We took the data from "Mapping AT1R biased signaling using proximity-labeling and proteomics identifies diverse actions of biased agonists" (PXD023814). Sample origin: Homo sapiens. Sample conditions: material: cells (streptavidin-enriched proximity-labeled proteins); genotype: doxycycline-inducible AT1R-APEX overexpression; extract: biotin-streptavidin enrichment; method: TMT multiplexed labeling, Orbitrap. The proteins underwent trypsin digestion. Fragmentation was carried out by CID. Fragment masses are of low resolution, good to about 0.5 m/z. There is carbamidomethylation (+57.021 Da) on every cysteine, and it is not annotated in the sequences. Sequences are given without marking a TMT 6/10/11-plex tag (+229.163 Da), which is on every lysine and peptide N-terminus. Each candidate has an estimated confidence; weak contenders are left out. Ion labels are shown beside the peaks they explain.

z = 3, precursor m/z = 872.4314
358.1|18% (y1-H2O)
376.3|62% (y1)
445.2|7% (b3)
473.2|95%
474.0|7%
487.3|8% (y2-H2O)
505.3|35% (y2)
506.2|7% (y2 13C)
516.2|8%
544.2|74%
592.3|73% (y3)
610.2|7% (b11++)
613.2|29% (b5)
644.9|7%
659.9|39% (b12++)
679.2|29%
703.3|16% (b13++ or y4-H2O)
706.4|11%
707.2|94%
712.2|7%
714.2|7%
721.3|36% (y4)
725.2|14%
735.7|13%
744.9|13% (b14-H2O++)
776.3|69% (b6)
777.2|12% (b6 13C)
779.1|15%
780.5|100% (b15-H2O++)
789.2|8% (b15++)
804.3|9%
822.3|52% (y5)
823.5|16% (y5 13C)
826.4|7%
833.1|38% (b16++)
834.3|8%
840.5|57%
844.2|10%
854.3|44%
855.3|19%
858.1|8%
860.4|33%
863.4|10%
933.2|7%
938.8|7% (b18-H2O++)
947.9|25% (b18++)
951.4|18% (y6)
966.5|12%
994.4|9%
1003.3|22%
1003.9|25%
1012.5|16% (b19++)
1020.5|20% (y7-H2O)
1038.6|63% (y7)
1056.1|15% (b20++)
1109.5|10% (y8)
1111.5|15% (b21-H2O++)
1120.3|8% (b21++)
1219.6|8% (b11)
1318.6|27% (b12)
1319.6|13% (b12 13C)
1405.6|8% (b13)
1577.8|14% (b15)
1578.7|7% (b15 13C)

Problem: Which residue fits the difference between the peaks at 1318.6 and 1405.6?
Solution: They sit 87.0 apart, and that matches serine (S) (residue mass 87.0).

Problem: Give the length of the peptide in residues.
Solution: Its length is 22 residues.

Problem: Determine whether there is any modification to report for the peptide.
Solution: No.

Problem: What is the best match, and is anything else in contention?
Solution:
#1 TGGPAYGPSSDVSTASETESEK (prob. 99%)

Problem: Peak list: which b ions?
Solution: b3, b5, b6, b11, b12, b13, b15, b16, b18, b19, b20 and b21.

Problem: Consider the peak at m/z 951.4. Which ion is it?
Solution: The annotation at m/z 951.4 is y6, which stands for the last 6 residues (ETESEK), charge 1+.

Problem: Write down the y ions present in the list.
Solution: y1, y2, y3, y4, y5, y6, y7 and y8.

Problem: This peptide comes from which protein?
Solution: RNA-binding protein FXR2 (FXR2, P51116), residues 438 to 459.